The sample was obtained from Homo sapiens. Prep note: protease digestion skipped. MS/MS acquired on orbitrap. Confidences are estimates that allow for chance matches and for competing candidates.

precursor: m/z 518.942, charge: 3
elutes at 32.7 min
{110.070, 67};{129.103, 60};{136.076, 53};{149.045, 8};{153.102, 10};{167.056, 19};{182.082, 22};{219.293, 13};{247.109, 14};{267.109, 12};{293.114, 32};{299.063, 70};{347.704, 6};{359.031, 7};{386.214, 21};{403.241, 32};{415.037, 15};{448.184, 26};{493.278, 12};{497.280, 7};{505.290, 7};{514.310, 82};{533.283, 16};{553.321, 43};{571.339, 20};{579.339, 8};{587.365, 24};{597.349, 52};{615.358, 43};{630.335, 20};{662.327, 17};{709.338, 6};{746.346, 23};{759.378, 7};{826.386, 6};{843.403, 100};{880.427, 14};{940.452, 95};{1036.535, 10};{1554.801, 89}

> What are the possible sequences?
RTQKTPPGLQHEY
Match confidence: 99%

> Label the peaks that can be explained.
{"y(7)": 843.403, "y(8)": 940.452, "precursor": 1554.801, "b(4)": 514.310, "Imm-H": 110.070, "Imm-Y": 136.076, "b(5)-H2O": 597.349, "b(5)": 615.358, "y(2)-H2O": 293.114, "y(3)": 448.184, "a(5)": 587.365, "y(6)": 746.346, "y(1)": 182.082, "b(3)": 386.214, "int. PPGLQH": 630.335, "int. PGLQHE": 662.327, "int. PGLQH": 533.283, "int. HE": 267.109, "int. PPGLQ": 493.278, "b(4)-NH3": 497.280, "b(6)-H2O++": 347.704, "y(7)-NH3": 826.386}

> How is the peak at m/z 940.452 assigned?
It is y(8) at m/z 940.452: the last 8 residues (PPGLQHEY), charge 1+.

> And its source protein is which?
Nucleoporin p58/p45 (NUP58, Q9BVL2), residues 327 to 339.

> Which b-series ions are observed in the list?
b3, b4 and b5.

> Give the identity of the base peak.
The annotation at m/z 843.403 is y(7), which stands for the last 7 residues (PGLQHEY), charge 1+.